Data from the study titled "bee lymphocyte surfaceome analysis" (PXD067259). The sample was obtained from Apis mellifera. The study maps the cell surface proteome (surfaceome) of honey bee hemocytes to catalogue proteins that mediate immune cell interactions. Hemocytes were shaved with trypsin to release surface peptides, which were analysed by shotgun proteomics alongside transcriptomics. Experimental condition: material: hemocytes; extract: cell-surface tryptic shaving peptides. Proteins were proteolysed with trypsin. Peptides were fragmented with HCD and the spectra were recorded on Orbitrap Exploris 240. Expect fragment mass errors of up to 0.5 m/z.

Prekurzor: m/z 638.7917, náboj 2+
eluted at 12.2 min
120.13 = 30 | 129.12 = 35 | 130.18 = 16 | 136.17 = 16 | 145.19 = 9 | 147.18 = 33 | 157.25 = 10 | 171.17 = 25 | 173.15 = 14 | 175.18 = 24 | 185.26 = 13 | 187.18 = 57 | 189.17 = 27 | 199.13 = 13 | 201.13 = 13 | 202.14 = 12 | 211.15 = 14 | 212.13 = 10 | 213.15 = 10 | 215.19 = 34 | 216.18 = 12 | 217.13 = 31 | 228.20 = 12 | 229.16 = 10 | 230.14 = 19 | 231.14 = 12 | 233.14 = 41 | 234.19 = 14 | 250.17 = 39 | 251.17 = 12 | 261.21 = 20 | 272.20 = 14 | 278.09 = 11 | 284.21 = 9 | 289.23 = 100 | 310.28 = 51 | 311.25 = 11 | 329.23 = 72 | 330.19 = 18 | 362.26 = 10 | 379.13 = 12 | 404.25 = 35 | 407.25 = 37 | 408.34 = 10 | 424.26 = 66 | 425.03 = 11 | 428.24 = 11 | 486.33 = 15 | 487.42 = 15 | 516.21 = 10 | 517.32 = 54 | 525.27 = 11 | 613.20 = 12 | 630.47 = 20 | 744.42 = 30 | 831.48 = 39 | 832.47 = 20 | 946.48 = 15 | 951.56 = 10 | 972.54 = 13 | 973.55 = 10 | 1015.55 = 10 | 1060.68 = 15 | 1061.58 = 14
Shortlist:
- TDNDSNILDNR - very high, 99%
Modifications: none | Calculated monoisotopic mass: 1275.5691 Da | Share of listed intensity explained: 31% | Bond coverage: 8 of 10 | Protein match: Titin (LOC724192, A0A7M7FXL2) | Protein's organism: Apis mellifera
Peak annotations: {"y1": 175.18, "y2": 289.23, "y3": 404.25, "y4": 517.32, "y6": 744.42, "y7": 831.48, "y8": 946.48, "y9": 1060.68, "b2": 217.13, "y1-H2O": 157.25, "y2-NH3": 272.20, "b2-H2O": 199.13, "b4-H2O": 428.24, "b5-NH3": 516.21, "a2": 189.17, "y7 M+1": 832.47}